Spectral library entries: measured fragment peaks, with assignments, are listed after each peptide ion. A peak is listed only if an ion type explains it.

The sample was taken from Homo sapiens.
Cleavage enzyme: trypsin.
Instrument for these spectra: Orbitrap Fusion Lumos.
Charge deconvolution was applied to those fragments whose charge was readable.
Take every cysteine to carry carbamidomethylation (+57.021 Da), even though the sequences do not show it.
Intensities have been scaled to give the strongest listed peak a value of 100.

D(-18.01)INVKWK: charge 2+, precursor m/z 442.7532
129.102 14 y1-H2O
130.086 6 y1-NH3
147.113 10 y1
159.092 8 Imm-W
186.124 31 NV-CO internal
214.119 7 NV internal
315.183 3 y2-H2O
316.166 5 y2-NH3
333.192 26 y2
461.287 11 y3
528.293 5 NVKW internal
560.355 10 y4
657.372 15 y5-NH3
674.399 100 y5
787.483 16 y6
Confidence: strong, 90%

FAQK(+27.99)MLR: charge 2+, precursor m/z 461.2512
101.070 7 Imm-Q
120.080 98 Imm-F
175.118 22 y1
191.117 47 a2
219.112 16 b2
271.176 4 y2-NH3
288.202 10 y2
347.170 4 b3
352.199 5 y5++
356.193 4 AQK(+27.99) internal
387.718 4 y6++
419.243 23 y3
575.331 50 y4
686.364 22 y5-NH3
703.390 100 y5
757.407 7 y6-NH3
774.425 76 y6
Confidence: strong, 90%